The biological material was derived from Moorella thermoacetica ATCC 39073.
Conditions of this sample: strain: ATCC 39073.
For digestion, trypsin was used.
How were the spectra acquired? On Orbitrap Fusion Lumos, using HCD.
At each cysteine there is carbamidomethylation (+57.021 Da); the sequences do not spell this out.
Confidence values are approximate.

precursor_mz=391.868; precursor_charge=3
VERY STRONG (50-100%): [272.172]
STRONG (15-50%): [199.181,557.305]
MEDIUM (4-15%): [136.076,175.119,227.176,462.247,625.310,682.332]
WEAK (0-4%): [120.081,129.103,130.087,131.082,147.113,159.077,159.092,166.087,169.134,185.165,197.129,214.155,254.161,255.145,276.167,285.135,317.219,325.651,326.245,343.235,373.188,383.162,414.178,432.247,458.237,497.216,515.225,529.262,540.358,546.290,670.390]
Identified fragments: 147.11: y(1) +K, 317.22: y(3) +GL, 432.25: y(4) +D, 546.29: y(5) +N, 285.14: b(2) +FH, 414.18: b(3) +E, 515.23: b(4) +T, 129.10: y(1)-H2O, 130.09: y(1)-NH3, 529.26: y(5)-NH3, 497.22: b(4)-H2O, 120.08: Imm-F
Proposed sequence: FHETLNDGLK
Certainty: 90%
PTMs: none
Molecular formula: C52H80N14O17
Theoretical neutral mass: 1172.5826 Da
Share of listed intensity explained: 9%
Bond coverage: 7 of 9
Measured neutral mass: 1172.582 Da
Residues whose order the peaks leave open: F1-H2, G8-L9
Likely co-fragmented peptide: LIVADPR (2+, m/z 392.24): 175.12: y(1), 227.18: b(2), 272.17: y(2), 326.25: b(3), 458.24: y(4), 557.31: y(5), 670.39: y(6)